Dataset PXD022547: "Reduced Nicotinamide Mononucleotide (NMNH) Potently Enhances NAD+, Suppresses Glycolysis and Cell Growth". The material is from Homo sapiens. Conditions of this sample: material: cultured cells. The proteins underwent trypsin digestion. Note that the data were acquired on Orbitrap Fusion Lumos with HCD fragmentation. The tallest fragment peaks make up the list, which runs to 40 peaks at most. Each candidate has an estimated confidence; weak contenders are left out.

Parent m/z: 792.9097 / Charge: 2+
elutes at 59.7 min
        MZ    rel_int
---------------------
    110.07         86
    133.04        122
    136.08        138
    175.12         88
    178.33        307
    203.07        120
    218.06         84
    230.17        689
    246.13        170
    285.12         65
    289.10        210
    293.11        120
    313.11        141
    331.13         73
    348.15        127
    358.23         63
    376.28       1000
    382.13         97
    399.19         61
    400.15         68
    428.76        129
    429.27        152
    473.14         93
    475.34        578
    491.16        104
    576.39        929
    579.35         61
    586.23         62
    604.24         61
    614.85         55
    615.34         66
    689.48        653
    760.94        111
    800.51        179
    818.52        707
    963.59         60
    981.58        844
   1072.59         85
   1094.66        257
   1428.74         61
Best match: SDAGC[Carbamidomethyl]LYELTVK[TMT6plex] (99%)
Intensity explained: 79%
Backbone bonds with an ion: 9 of 11
Organism: Homo sapiens
Observed mass: 1583.805 Da
Labelled peaks:
376.28  y1+
475.34  y2+
576.39  y3+
689.48  y4+
818.52  y5+
981.58  y6+
1094.66  y7+
203.07  b2+
331.13  b4+
491.16  b5+
604.24  b6+
800.51  y5-H2O+
313.11  b4-H2O+
473.14  b5-H2O+
586.23  b6-H2O+
218.06  int(GC[Carbamidomethyl])
289.10  int(AGC[Carbamidomethyl])
293.11  int(YE)
133.04  immonium C(cam)
136.08  immonium Y
230.17  cleaved tag